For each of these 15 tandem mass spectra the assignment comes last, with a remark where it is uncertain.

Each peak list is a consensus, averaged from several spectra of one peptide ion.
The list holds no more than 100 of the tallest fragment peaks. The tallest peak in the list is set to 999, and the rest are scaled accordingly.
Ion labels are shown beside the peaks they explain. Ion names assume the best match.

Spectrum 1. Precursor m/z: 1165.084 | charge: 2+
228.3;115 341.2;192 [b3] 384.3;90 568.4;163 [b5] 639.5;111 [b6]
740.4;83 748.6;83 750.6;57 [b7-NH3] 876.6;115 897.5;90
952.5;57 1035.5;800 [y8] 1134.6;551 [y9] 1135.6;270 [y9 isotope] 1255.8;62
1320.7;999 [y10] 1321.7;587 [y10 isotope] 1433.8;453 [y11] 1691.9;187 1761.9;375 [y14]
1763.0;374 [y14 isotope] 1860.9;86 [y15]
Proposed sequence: LINQVAQEIWVC[Carbamidomethyl]ENQEVTR [0.90]

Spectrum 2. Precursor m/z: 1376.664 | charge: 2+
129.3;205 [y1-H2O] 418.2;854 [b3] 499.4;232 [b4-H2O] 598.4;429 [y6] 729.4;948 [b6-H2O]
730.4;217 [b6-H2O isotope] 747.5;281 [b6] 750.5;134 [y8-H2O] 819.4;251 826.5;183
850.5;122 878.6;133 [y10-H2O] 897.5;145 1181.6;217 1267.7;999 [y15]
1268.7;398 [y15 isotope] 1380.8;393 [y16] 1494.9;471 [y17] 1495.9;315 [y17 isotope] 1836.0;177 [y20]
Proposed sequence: [Acetyl]-MDEVTEAVNNLNISGVGAAGVAGAEGHK [0.90]

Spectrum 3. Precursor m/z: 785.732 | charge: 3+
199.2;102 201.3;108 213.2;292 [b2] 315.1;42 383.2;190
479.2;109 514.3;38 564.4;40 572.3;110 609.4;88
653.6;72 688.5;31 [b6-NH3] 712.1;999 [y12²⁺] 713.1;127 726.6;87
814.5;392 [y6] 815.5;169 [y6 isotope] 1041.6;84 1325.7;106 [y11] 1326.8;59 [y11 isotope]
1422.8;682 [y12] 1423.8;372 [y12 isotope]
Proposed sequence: LVEFDTDIPGEVIIHWGVC[Carbamidomethyl]R [0.60]; else none of these [0.40]

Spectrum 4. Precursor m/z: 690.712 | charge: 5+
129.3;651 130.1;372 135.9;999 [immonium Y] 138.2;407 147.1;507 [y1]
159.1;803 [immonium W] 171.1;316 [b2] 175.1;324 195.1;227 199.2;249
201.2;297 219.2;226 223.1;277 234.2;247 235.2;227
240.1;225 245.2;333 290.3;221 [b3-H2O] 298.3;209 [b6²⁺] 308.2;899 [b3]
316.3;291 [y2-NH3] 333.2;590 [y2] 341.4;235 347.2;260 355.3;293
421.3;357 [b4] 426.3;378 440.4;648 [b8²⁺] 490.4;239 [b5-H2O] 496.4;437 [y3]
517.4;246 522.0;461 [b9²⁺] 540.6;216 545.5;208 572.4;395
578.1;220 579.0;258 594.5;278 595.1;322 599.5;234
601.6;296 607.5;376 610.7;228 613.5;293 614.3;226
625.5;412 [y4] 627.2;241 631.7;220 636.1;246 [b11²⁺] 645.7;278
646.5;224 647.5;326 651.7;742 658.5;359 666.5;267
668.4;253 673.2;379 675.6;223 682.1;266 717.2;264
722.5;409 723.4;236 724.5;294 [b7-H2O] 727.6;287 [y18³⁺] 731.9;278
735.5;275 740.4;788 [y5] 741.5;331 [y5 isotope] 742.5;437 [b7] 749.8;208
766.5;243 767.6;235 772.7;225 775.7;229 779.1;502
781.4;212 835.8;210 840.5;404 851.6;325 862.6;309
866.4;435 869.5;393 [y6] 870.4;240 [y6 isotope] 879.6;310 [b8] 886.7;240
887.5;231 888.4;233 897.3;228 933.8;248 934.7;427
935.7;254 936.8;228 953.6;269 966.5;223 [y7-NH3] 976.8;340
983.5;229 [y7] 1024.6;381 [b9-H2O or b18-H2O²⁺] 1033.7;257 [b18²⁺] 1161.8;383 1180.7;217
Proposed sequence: LGHISSFHYLN[Deamidated]QSNTHDLEGTNNEDEYWK [0.50]; else LGHISSFHYLNQSN[Deamidated]THDLEGTNNEDEYWK [0.20]; else LGHISSFHYLNQ[Deamidated]SNTHDLEGTNNEDEYWK [0.15]; else LGHISSFHYLNQSNTHDLEGTNN[Deamidated]EDEYWK [0.10]

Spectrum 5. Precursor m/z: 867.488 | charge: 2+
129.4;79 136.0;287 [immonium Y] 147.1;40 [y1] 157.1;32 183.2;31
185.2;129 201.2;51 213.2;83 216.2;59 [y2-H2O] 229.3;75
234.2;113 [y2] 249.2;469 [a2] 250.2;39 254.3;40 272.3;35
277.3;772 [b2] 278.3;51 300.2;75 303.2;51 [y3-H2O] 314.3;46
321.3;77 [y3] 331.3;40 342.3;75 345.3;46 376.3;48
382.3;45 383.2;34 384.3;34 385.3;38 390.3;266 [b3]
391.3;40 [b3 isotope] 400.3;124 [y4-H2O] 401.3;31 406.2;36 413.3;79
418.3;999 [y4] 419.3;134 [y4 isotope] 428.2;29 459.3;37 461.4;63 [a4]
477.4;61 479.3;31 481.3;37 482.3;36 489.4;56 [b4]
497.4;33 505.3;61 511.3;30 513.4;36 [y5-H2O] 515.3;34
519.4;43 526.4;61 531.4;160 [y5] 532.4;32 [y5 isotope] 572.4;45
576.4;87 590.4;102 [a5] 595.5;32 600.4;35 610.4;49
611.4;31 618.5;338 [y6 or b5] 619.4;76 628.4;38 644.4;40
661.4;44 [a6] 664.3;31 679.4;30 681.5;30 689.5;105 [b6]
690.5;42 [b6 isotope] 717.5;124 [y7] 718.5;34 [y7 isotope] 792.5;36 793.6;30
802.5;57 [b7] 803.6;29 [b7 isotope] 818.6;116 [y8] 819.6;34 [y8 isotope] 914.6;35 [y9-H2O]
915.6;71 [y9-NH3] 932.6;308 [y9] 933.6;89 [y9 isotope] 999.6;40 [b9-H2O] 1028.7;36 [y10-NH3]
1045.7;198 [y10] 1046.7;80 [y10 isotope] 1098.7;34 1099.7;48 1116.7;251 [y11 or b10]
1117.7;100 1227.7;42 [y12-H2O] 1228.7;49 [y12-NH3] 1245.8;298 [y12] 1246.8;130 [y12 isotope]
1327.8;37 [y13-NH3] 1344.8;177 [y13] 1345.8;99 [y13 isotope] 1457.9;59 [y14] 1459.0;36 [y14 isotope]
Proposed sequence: LYIVEALNTVSLPSSK [0.99]

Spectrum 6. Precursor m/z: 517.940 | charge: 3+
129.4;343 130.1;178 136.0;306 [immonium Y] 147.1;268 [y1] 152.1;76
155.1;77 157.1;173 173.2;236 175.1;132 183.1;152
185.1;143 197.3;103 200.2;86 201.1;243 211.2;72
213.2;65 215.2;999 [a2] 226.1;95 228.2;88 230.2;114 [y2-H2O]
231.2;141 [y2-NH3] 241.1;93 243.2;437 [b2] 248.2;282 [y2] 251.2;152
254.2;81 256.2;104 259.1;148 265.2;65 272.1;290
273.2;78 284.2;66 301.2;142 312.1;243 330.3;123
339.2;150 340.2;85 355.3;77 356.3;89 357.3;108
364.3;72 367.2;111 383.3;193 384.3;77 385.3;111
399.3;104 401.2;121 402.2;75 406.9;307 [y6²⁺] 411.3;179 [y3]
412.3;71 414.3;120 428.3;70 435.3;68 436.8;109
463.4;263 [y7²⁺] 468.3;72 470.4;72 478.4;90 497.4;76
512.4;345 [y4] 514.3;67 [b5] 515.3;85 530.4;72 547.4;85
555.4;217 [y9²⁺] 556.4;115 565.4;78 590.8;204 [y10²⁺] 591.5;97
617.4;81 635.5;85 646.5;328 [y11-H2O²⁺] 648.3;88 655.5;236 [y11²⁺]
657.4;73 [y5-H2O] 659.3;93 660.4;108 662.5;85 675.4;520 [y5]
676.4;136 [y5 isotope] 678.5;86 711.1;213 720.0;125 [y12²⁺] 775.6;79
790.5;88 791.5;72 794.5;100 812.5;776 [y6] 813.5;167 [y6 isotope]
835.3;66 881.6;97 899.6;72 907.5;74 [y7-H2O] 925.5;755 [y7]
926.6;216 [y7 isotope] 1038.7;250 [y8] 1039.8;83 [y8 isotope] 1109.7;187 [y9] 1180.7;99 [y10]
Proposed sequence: LEEAAILHYTYTK [0.99]

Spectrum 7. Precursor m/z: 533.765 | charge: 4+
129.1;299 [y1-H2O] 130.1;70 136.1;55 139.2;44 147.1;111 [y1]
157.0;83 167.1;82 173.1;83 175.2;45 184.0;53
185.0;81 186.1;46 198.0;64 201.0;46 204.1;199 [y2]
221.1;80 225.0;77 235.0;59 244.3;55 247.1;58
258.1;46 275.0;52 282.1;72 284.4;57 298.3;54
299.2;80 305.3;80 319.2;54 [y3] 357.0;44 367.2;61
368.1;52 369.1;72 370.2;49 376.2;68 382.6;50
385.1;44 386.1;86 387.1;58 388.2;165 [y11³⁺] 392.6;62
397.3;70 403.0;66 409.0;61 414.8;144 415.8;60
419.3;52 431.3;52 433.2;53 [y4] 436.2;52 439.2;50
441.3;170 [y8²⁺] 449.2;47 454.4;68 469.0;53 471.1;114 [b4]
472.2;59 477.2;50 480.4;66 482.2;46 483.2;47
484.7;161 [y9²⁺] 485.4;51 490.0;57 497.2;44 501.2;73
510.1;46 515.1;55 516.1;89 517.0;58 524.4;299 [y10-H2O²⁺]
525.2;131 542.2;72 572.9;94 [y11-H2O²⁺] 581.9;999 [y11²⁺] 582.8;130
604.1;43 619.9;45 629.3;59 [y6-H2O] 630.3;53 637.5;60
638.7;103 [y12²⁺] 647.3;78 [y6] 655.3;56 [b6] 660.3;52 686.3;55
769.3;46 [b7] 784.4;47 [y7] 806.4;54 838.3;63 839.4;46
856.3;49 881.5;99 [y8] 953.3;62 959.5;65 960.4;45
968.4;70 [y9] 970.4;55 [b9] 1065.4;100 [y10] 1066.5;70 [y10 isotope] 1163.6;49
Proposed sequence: LKDNPSNSNPPSPHLTNDGK [0.99]

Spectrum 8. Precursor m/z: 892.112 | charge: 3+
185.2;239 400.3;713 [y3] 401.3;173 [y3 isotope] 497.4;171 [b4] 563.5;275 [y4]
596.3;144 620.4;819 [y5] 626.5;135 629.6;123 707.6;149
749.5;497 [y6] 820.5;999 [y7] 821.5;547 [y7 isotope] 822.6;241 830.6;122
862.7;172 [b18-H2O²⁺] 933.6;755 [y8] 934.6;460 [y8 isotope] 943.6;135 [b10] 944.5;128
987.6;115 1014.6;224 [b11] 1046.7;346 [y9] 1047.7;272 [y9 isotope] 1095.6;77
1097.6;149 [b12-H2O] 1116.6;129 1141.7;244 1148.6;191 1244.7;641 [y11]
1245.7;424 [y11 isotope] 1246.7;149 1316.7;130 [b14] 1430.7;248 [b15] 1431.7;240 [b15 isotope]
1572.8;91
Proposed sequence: LFVHSGTSGGATSNNPTLLAEGYPQR [0.90]

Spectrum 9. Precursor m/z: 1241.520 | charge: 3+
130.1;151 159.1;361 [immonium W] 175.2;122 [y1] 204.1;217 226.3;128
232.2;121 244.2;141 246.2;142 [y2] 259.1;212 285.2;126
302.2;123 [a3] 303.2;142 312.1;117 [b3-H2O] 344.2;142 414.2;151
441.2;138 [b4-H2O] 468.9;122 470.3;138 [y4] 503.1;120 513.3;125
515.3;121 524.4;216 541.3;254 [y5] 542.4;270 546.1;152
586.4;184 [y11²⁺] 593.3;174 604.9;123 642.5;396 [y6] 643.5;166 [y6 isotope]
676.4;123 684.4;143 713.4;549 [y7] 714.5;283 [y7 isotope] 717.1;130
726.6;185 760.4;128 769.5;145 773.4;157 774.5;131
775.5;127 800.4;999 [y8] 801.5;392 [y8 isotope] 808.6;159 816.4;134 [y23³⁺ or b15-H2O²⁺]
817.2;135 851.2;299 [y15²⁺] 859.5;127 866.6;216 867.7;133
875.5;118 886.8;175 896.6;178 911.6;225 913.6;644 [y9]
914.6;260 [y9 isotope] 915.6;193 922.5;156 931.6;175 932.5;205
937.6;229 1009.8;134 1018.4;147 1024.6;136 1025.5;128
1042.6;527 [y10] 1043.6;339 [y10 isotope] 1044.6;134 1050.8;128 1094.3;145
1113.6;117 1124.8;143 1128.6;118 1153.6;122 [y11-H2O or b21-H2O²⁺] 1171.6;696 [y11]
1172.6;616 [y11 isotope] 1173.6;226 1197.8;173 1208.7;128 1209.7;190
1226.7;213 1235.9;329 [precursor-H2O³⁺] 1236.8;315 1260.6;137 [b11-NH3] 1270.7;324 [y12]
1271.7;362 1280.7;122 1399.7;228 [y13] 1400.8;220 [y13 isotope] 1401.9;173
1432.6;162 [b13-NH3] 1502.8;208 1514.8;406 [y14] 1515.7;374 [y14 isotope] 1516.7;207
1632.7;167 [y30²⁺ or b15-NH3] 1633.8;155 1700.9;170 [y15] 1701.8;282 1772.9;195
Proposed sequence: Q[Deamidated]AEETC[Carbamidomethyl]ADDQKGDAEC[Carbamidomethyl]AAAWDEVEELSATASHAR [0.65]; else QAEETC[Carbamidomethyl]ADDQ[Deamidated]KGDAEC[Carbamidomethyl]AAAWDEVEELSATASHAR [0.35]

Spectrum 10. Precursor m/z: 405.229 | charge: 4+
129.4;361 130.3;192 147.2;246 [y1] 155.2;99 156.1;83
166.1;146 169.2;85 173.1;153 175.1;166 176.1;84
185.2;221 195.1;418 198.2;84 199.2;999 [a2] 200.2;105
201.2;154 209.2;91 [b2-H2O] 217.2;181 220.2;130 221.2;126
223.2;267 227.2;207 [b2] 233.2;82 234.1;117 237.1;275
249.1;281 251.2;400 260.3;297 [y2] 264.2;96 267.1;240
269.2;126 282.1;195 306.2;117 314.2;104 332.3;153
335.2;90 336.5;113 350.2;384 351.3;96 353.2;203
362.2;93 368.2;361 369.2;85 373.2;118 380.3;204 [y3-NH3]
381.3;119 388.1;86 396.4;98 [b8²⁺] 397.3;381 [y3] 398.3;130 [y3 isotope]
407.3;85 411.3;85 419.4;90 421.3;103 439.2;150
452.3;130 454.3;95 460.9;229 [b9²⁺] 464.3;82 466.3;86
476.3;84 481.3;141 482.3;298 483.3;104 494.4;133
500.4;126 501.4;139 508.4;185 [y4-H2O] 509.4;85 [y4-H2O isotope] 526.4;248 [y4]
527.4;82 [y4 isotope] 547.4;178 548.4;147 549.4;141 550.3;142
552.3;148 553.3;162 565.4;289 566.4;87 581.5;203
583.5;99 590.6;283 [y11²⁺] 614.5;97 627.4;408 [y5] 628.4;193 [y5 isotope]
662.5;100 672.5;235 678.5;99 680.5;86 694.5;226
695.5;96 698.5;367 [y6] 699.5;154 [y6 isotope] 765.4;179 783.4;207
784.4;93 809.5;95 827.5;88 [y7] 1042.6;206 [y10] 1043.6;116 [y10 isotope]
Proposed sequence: LILVHGSAEATEHLK [0.99]

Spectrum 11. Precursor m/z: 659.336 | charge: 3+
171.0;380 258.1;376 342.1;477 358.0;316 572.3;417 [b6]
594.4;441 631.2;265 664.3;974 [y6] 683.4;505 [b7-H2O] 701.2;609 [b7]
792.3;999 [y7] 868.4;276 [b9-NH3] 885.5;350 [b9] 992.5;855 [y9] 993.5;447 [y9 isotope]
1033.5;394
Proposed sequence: LTDGANELAVSIQNSTQSK [0.90]

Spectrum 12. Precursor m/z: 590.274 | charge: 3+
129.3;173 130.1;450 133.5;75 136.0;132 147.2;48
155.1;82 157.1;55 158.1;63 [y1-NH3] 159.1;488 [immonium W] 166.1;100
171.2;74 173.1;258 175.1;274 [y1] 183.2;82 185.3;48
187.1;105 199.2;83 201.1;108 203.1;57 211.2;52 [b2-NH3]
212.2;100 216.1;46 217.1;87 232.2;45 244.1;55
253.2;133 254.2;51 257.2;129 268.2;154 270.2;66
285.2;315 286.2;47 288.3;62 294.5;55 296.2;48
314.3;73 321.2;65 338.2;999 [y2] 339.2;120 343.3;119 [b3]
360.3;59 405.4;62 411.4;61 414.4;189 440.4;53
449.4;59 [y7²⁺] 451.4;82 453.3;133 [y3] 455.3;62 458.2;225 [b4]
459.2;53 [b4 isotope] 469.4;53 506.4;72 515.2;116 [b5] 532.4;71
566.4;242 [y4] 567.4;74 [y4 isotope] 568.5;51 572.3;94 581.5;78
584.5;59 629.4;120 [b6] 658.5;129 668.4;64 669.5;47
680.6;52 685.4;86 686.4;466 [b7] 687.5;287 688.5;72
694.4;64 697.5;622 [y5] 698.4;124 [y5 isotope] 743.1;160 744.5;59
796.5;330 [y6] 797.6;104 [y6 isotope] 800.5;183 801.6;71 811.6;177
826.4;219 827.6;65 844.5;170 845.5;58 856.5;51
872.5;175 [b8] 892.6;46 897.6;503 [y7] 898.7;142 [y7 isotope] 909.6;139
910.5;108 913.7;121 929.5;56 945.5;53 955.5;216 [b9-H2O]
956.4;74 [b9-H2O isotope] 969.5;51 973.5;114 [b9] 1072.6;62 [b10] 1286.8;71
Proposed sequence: RADDGNGWTVMLDYR [0.99]

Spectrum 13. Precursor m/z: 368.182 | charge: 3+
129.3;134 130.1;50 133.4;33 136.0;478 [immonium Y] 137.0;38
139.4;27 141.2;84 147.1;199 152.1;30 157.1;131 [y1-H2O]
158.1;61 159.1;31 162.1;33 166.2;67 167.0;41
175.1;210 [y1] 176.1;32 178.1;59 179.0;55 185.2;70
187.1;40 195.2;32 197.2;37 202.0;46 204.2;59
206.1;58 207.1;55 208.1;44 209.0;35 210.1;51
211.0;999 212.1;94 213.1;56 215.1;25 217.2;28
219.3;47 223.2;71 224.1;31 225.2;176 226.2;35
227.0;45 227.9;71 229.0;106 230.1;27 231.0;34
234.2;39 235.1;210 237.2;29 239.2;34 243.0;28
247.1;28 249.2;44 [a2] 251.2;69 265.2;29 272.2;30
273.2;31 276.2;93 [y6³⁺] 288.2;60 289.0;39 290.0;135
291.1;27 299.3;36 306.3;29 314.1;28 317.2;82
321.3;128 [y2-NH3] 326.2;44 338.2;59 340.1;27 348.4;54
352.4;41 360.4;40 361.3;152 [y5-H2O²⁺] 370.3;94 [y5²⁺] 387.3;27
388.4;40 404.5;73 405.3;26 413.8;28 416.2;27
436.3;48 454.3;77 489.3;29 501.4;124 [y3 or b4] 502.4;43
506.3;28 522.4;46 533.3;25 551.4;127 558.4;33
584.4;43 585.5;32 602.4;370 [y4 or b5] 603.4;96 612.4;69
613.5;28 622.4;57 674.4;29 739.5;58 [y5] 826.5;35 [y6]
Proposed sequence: LYSHTYYR [0.99]

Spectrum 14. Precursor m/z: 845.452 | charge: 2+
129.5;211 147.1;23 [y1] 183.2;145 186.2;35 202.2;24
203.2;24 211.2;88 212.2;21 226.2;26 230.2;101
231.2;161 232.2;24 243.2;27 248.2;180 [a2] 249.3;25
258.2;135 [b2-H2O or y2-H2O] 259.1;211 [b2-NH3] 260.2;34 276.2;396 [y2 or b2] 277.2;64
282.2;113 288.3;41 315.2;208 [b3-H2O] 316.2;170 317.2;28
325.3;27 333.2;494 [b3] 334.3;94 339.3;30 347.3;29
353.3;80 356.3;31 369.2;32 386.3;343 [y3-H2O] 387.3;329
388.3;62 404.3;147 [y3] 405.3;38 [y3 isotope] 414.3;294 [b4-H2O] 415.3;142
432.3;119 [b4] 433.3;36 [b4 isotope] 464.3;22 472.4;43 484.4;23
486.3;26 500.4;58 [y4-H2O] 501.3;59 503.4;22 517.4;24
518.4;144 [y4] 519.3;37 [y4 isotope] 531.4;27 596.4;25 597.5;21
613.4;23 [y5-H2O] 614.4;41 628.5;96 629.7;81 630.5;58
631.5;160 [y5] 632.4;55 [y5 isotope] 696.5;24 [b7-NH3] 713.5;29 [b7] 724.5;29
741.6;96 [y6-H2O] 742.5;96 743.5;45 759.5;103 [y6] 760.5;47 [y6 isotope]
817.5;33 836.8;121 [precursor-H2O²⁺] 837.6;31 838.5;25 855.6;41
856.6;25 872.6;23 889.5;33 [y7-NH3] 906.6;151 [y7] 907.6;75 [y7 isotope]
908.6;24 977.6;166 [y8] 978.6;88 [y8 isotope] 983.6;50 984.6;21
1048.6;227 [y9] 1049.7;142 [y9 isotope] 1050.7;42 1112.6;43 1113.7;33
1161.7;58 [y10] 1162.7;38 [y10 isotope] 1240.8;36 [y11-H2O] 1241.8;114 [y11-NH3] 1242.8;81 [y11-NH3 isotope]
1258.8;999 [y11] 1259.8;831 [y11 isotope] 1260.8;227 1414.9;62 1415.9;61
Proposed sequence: QFGVPLAAFQLNQEK [0.99]

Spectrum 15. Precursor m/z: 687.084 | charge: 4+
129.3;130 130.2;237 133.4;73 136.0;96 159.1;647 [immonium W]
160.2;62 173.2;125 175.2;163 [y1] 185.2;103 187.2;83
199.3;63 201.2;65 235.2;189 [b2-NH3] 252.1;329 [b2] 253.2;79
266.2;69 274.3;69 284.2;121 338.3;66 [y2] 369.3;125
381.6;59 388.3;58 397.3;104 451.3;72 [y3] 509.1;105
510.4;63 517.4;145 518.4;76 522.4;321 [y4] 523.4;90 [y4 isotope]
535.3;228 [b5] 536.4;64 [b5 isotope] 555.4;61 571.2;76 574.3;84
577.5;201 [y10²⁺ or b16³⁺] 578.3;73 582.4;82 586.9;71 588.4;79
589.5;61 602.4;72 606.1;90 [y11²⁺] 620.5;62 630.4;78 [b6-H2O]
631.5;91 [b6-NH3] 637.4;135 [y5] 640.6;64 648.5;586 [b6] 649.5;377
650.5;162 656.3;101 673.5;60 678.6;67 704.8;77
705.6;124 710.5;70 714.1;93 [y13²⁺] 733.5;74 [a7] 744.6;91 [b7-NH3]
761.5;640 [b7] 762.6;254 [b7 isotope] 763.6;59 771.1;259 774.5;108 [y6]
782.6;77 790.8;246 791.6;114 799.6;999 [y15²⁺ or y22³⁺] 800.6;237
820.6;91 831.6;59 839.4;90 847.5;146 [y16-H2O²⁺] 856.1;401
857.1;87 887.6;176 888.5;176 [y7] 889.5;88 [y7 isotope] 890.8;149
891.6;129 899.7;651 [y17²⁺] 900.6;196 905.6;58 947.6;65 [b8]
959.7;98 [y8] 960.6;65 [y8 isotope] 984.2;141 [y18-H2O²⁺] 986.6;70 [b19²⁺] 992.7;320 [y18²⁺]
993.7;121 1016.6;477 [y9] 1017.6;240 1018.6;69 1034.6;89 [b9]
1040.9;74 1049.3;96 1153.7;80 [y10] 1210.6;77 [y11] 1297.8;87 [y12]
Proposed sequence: NHPSVIIWSLGN[Deamidated]ESGHGANHDALYR [0.95]; else NHPSVIIWSLGNESGHGAN[Deamidated]HDALYR [0.05]

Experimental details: The material is from Zea mays. The fragments were produced by HCD. The fragment scans are low resolution (about ±0.5 m/z).